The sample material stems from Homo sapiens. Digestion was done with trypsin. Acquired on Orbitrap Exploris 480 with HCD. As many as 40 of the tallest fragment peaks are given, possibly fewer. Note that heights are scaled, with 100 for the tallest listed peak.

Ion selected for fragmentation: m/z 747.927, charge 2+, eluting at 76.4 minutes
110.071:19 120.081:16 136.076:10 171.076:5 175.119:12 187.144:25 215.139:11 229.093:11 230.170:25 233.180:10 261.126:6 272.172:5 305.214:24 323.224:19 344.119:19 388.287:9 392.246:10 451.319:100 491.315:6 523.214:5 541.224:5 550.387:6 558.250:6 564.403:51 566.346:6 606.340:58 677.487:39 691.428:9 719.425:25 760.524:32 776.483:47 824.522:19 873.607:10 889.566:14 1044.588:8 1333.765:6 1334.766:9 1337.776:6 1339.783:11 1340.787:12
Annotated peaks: 187.144 (a2), 215.139 (b2), 305.214 (cleaved tag), 344.119 (int. NND), 451.319 (y1), 541.224 (b5-NH3), 558.250 (b5), 564.403 (y2), 677.487 (y3), 760.524 (y4-CH4SO), 824.522 (y4), 873.607 (y5-CH4SO)
Putative IDs: {"TLNNDIM(ox)LIK(tmtpro)": 0.99}
PTMs: oxidation on M7 and a TMTpro tag on K10
Formula: C59[13C]7H116N14[15N]2O20S
Monoisotopic mass: 1493.8448 Da
Share of listed intensity explained: 47%
Bonds covered: 6 of 9
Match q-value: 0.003
Residues the ladder does not order: T1-L2, N3-D5